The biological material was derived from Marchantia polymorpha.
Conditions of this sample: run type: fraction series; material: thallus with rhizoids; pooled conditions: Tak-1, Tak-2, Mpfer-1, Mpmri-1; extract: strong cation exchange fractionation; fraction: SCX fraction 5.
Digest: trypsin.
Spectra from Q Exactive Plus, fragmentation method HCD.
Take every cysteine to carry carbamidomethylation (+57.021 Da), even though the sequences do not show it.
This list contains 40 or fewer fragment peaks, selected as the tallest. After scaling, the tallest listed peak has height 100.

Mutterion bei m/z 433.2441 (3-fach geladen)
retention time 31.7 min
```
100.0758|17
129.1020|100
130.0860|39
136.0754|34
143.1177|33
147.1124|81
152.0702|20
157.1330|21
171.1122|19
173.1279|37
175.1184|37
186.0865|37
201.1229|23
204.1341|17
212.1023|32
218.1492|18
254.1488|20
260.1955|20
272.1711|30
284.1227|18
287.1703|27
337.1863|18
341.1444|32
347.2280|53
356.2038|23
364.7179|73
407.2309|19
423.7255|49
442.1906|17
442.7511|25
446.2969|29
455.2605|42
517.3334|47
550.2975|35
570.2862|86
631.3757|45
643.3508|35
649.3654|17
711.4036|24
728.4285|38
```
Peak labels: y1-H2O at 129.1020 | y1-NH3 at 130.0860 | int(AV-CO) at 143.1177 | y1 at 147.1124 | int(AV) at 171.1122 | int(SL-CO) at 173.1279 | int(NA) at 186.0865 | int(SL) at 201.1229 | int(PN) at 212.1023 | y2 at 260.1955 | int(PAD) at 284.1227 | b3 at 287.1703 | int(GPAD) at 341.1444 | y3 at 347.2280 | y7-NH3++ at 356.2038 | y7++ at 364.7179 | y4 at 446.2969 | b5 at 455.2605 | y5 at 517.3334 | b6 at 570.2862 | y6 at 631.3757 | y7-NH3 at 711.4036 | y7 at 728.4285
Assignment: KTGPADPNAVSLK
How sure: confident
Molecular formula: C56H96N16O19
Explained intensity: 69%
Backbone bonds with an ion: 9 of 12
From protein: Lipoxygenase (AXG93_2381s1250, A0A176VNA9)
Protein positions: 91-103
Precursor neutral mass: 1296.710 Da
Order taken from the database: K1-G3, P4-A5